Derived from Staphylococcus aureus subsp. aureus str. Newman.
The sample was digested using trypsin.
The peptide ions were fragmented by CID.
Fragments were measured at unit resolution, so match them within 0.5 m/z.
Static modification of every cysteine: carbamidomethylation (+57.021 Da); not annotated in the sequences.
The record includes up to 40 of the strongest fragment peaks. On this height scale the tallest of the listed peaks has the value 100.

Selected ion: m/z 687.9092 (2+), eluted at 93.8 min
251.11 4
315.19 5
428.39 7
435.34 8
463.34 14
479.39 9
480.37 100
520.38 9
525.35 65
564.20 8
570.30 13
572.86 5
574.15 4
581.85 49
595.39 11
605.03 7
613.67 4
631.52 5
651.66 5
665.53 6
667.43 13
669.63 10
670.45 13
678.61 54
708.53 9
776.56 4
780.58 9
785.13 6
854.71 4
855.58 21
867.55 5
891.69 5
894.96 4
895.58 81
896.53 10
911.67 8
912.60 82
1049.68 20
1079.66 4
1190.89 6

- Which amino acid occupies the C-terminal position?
  Residue: arginine (R).

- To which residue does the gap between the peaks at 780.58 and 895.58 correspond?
  The spacing of 115.00 matches aspartate (D), whose residue mass is 115.03.

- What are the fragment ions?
  y4+ (480.37); y8+ (912.60); b8+ (895.58); y9++ (525.35); p-H2O++ (678.61); y10++ (581.85); y7+ (855.58); y9+ (1049.68); b4+ (463.34); b6+ (667.43); y5+ (595.39); b8+ isotope (896.53); y6+ (708.53); b5+ (520.38); b7+ (780.58); a4+ (435.34); y7++ (428.39); b11+ (1190.89); y10-H2O++ (572.86); a8+ (867.55); y11++ (631.52)

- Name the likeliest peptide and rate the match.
  LVIHGFLDPVVR[Label:13C(6)15N(4)]
Probability: 0.99
Alternative assignments: none found

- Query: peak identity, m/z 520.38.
  m/z 520.38 corresponds to b5+, i.e. the first 5 residues (LVIHG), charge 1+.

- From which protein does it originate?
  FeS assembly protein SufD (sufD, A0A0H3KFA1), residues 403 to 414.